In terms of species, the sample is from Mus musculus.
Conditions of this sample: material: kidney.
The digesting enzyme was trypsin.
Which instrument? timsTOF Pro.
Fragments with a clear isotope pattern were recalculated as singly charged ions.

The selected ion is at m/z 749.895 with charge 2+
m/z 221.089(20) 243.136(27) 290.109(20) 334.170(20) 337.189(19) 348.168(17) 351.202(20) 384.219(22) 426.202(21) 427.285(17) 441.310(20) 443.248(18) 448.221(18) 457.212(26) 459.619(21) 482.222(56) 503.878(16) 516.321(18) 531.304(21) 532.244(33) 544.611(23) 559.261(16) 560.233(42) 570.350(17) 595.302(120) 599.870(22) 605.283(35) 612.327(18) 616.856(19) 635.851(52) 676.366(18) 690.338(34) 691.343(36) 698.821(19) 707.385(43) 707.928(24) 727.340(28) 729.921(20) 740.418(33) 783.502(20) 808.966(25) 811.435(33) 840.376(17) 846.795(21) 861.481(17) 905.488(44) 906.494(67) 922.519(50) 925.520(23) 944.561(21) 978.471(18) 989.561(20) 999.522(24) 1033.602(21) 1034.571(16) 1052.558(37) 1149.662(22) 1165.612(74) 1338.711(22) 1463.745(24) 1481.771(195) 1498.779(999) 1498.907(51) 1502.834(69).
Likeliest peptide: YGLNELK[hydroxyisobutyryl]LC[Carbamidomethyl]FR
Conf.: 0.90
Other possibilities: n/a
Share of listed intensity explained: 50%
Bonds covered: 7 of 10
Order taken from the database: Y1-G2, C9-R11
Fragment assignments:
m/z 221.089(20)(b2) 243.136(27)(n/a) 290.109(20)(n/a) 334.170(20)(b3) 337.189(19)(n/a) 348.168(17)(n/a) 351.202(20)(n/a) 384.219(22)(n/a) 426.202(21)(n/a) 427.285(17)(n/a) 441.310(20)(n/a) 443.248(18)(n/a) 448.221(18)(b4) 457.212(26)(n/a) 459.619(21)(n/a) 482.222(56)(y3) 503.878(16)(n/a) 516.321(18)(n/a) 531.304(21)(n/a) 532.244(33)(n/a) 544.611(23)(n/a) 559.261(16)(b5-H2O) 560.233(42)(b5-NH3) 570.350(17)(n/a) 595.302(120)(y4) 599.870(22)(n/a) 605.283(35)(n/a) 612.327(18)(n/a) 616.856(19)(n/a) 635.851(52)(n/a) 676.366(18)(n/a) 690.338(34)(b6) 691.343(36)(n/a) 698.821(19)(n/a) 707.385(43)(n/a) 707.928(24)(n/a) 727.340(28)(n/a) 729.921(20)(n/a) 740.418(33)(n/a) 783.502(20)(n/a) 808.966(25)(n/a) 811.435(33)(n/a) 840.376(17)(n/a) 846.795(21)(n/a) 861.481(17)(n/a) 905.488(44)(y6-NH3) 906.494(67)(n/a) 922.519(50)(y6) 925.520(23)(n/a) 944.561(21)(n/a) 978.471(18)(n/a) 989.561(20)(n/a) 999.522(24)(n/a) 1033.602(21)(n/a) 1034.571(16)(n/a) 1052.558(37)(n/a) 1149.662(22)(n/a) 1165.612(74)(y8) 1338.711(22)(n/a) 1463.745(24)(n/a) 1481.771(195)(n/a) 1498.779(999)(parent) 1498.907(51)(n/a) 1502.834(69)(n/a).